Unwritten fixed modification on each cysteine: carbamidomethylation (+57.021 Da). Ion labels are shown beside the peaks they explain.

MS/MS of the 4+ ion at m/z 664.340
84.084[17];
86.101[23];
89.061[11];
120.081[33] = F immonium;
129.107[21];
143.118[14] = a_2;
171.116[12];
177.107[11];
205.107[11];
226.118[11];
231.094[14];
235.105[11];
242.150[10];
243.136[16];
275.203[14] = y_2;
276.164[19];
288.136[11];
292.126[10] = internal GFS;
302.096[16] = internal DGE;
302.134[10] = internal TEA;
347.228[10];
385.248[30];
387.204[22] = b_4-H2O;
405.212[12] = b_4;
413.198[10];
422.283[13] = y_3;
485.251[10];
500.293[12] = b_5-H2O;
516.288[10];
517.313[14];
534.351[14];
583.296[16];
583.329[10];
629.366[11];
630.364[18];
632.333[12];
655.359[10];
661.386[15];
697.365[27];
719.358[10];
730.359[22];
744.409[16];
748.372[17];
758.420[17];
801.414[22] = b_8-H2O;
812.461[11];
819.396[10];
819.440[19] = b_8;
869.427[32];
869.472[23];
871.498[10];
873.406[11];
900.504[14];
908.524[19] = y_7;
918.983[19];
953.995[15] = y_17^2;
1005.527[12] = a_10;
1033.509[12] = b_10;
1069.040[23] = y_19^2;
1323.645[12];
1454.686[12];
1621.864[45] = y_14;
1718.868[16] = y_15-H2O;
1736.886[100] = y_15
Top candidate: LGFSITEAVDGEDGLNKLEMLFKK, 90%
Modifications: none
Chemical formula: C119H192N28O38S
Cleavages seen: 9 of 23
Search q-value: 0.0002
From protein: Chemotaxis protein CheV3 (cheV3, O25154)
Residues: 203-226
Neutral mass: 2653.331 Da

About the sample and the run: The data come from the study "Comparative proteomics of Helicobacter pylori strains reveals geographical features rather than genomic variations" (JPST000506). Experimental condition: organism: Helicobacter pylori. Protein cleavage by trypsin.